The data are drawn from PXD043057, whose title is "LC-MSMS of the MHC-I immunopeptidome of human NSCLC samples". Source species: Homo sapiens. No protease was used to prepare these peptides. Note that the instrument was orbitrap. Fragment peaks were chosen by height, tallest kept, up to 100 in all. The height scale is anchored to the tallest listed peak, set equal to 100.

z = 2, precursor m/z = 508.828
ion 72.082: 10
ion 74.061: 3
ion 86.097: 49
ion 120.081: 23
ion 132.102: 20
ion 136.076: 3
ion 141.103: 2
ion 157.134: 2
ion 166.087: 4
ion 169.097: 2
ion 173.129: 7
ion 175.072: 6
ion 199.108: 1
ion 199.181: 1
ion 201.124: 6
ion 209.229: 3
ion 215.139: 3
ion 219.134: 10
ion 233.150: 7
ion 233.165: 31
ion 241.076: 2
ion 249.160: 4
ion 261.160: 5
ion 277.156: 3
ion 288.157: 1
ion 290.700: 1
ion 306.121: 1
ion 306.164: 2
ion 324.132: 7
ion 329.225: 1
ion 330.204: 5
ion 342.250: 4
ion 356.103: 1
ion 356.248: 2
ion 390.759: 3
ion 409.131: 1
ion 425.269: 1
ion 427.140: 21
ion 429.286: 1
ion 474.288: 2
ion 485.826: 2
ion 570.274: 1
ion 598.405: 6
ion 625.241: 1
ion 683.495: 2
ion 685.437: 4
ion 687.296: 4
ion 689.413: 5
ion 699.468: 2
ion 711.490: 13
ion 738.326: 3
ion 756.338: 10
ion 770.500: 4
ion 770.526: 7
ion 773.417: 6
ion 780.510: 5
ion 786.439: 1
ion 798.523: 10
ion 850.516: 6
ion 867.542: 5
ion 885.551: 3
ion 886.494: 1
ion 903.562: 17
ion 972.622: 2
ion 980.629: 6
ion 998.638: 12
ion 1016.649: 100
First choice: ILRSKLSSL - 0.50; or TVRKLLSSL - 0.40
Precursor neutral mass: 1015.641 Da
Peaks accounted for (top candidate): 132.102 [y1] | 219.134 [y2] | 306.164 [y3] | 903.562 [y8] | 598.405 [b5] | 711.490 [b6] | 356.248 [b6++] | 798.523 [b7] | 885.551 [b8] | 201.124 [y2-H2O] | 288.157 [y3-H2O] | 290.700 [b5-H2O++] | 780.510 [b7-H2O] | 390.759 [b7-H2O++] | 867.542 [b8-H2O] | 199.181 [a2] | 683.495 [a6] | 770.526 [a7] | 1016.649 [precursor] | 86.097 [imm. L/I]
Further peaks fit a co-eluting peptide: FIADHCPTL, charge 2, m/z 508.75; its peaks: 233.150 [y2] | 261.160 [b2] | 330.204 [y3] | 570.274 [y5] | 687.296 [b6] | 756.338 [y7]